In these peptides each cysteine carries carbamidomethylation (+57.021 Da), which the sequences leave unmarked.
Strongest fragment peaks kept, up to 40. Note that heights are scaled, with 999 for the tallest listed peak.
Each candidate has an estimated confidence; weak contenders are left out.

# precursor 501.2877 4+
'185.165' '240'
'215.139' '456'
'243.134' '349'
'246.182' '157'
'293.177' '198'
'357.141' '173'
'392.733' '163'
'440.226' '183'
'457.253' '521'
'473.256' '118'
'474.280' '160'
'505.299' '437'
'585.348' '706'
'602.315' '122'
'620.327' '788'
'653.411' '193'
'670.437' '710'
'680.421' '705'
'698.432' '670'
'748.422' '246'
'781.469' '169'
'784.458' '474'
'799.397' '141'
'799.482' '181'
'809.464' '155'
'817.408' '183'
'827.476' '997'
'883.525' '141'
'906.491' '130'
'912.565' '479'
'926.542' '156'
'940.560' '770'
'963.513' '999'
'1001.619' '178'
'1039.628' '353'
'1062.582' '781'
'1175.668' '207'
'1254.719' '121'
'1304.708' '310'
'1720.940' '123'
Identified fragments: 215.139 [internal-IE-CO], 243.134 [internal-IE], 246.182 [y_2], 293.177 [b_5^2+], 440.226 [b_4-NH3], 457.253 [b_4], 473.256 [y_10-H2O^2+], 505.299 [y_5], 585.348 [b_5], 602.315 [y_6-H2O], 620.327 [y_6], 670.437 [a_6], 680.421 [b_6-H2O], 698.432 [b_6], 748.422 [y_7], 799.482 [a_7], 809.464 [b_7-H2O], 827.476 [b_7], 906.491 [y_9], 912.565 [a_8], 940.560 [b_8], 963.513 [y_10], 1039.628 [b_9], 1062.582 [y_11], 1175.668 [y_12], 1254.719 [b_12], 1304.708 [y_13]
Call: KRGDKIEIVGGTKDGTTVK (99%)
Modifications: none; Monoisotopic mass: 2001.1219 Da; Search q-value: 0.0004

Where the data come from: The origin of the sample is Caenorhabditis elegans. The sample: strain: syp-4::ha(ie29); gfp::cosa-1(meIs8); genotype: HA-tagged SYP-4, GFP-tagged COSA-1; material: meiotic nuclei from germline; time: young adult (48 hours after L1); medium: peptone-enriched nematode growth medium with E. coli OP50; treatment: bait: anti-HA antibody (SYP-4::HA); extract: anti-HA immunoprecipitation, in-gel digestion. Cleavage enzyme: chymotrypsin.